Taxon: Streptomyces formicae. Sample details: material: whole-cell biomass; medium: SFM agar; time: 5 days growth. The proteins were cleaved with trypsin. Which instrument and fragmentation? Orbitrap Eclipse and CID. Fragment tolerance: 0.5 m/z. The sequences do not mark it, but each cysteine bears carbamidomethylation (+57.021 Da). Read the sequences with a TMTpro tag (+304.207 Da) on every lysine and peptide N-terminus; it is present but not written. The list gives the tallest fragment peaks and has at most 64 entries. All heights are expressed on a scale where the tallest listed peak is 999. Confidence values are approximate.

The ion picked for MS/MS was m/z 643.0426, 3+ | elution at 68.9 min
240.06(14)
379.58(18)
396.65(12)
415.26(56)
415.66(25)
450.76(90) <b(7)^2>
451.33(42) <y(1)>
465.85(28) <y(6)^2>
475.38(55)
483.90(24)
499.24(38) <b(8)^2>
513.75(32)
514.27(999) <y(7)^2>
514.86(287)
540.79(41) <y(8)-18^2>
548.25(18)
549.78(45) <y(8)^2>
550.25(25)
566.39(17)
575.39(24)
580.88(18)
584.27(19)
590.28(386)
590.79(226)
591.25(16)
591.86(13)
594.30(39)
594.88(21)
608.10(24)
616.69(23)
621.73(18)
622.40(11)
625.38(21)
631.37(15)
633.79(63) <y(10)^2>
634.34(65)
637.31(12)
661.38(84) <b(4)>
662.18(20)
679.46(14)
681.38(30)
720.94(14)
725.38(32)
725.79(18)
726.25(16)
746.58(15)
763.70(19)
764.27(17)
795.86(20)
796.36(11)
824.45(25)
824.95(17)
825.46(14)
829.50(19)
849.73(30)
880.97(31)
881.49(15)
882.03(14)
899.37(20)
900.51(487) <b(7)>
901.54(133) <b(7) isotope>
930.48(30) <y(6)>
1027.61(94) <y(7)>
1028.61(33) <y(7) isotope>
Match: DAGLPAAPPPGLDK 99%
Molecular formula: C75[13C]14H145N17[15N]4O25; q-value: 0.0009; Protein: LrgA-associated membrane protein LrgB (KY5_2451c, A0A291Q6Y1); Location: 452-465; Organism: Streptomyces formicae; Precursor neutral mass: 1926.106 Da; Order not fixed by the main ion series: D1-L4, P5-A6, P9-D13